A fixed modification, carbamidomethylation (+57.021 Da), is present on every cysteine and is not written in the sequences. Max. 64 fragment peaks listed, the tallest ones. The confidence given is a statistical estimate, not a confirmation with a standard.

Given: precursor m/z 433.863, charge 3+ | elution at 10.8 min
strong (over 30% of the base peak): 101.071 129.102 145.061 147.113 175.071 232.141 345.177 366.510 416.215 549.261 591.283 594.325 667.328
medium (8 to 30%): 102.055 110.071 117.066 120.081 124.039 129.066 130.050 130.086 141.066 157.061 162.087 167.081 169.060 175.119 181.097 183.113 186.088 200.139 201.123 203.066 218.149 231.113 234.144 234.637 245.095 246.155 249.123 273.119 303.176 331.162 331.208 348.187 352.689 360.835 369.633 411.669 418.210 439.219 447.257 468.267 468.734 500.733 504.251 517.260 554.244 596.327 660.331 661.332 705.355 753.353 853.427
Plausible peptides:
1) DSPM(ox)EQQHVGR 0.99
Modifications: oxidation on M4 | Elemental formula: C51H82N18O20S | Share of listed intensity explained: 34% | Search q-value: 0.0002 | Neutral mass: 1298.567 Da | Residues whose order the peaks leave open: D1-S2, E5-Q6
Fragment matches: {"175.119": "y1 +R", "232.141": "y2 +G", "331.208": "y3 +V", "468.267": "y4 +H", "234.637": "y4++", "596.327": "y5 +Q", "853.427": "y7 +EQ", "500.733": "y8++ +M(ox)", "549.261": "y9++ +P", "366.510": "y9+++", "203.066": "b2 +DS", "418.210": "y7-H2O++", "468.734": "y8-CH4SO++", "517.260": "y9-CH4SO++", "175.071": "a2", "101.071": "imm. Q", "102.055": "imm. E", "110.071": "imm. H"}

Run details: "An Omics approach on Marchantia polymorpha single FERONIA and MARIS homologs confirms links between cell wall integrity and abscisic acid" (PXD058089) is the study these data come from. The sample analysed here came from Marchantia polymorpha. Recorded for this sample: run type: fraction series; material: thallus with rhizoids; pooled conditions: Tak-1, Tak-2, Mpfer-1, Mpmri-1; extract: strong cation exchange fractionation; fraction: SCX fraction 5. The sample was digested using trypsin. Measured on Q Exactive Plus (HCD).